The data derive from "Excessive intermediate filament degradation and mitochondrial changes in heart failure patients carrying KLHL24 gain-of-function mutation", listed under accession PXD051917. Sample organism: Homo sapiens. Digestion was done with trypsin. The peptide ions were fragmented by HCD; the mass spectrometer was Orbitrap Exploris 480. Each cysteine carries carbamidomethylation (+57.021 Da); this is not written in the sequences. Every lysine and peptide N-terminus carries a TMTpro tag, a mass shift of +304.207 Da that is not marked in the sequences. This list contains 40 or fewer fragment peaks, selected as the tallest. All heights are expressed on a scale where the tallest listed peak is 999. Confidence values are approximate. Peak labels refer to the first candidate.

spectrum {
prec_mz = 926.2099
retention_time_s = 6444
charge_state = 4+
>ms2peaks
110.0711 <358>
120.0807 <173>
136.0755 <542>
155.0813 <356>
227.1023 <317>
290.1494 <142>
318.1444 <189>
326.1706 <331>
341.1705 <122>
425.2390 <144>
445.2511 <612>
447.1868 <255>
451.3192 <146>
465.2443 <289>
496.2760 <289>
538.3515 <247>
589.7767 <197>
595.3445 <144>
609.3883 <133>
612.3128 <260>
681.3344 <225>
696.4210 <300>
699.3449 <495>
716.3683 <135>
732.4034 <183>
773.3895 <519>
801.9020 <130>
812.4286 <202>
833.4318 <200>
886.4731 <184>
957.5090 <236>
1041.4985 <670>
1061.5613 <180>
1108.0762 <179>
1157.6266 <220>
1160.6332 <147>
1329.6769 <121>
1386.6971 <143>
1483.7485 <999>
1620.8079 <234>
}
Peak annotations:
110.07	immonium H
120.08	immonium F
136.08	immonium Y
155.08	internal PG
227.10	internal EP
318.14	internal PGY
326.17	internal PEV
425.24	internal PEVV
445.25	y4
447.19	internal PGYE
465.24	b1
496.28	internal PEVVA
595.34	internal PEVVAV
612.31	b2
681.33	b3-H2O
699.34	b3
716.37	y7
773.39	y8
801.90	y17-H2O²⁺
812.43	b4
886.47	y9
957.51	y10
1041.50	b6
1108.08	y23²⁺
1157.63	y12
1329.68	y14
1386.70	y15
1483.75	y16
1620.81	y17
Assignment: CFSIDNPGYEPEVVAVHPGGDTVAIGGVDGNVR (very strong)
Formula: C155[13C]7H250N42[15N]2O53S
Error: -0.3 ppm
Protein: WD repeat-containing protein 1 (WDR1, O75083)
Protein positions: 438-470
Protein's organism: Homo sapiens
Precursor neutral mass: 3700.810 Da
Order taken from the database: D5-N6, P7-E10, P11-V16, G20-D21, T22-V23, G27-D29, G30-R33